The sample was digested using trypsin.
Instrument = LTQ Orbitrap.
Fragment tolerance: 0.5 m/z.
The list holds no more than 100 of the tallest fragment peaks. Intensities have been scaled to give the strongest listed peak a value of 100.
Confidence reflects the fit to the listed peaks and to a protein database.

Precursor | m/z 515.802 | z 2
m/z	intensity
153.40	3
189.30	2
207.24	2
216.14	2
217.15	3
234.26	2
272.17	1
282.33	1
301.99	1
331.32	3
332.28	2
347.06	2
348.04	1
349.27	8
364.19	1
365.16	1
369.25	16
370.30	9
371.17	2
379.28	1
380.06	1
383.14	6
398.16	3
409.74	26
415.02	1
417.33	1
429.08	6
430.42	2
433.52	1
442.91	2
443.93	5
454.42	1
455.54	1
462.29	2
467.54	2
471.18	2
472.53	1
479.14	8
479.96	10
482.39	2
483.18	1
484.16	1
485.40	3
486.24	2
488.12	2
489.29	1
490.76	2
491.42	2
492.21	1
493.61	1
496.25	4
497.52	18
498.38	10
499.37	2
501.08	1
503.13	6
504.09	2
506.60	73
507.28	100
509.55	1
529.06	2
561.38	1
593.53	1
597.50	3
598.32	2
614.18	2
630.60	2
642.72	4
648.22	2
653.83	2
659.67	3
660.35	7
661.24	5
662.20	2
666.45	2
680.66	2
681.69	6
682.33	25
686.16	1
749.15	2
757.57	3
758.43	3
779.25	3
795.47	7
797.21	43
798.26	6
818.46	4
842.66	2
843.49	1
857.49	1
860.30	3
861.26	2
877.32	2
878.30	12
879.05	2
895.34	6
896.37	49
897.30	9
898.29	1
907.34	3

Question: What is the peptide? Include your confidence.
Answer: K[Label:13C(6)]VDWLTEK[Label:13C(6)]
Probability correct: 0.99

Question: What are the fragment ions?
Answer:
b2-17: 217.15
b3: 349.27
y3: 383.14
y4-17: 479.14
y4: 496.25
p-18^2: 506.60
b5: 648.22
y5: 682.33
y6-18: 779.25
y6: 797.21
y6+i: 798.26
b7-18: 860.30
b7-18+i: 861.26
b7: 878.30
y7: 896.37
y7+i: 897.30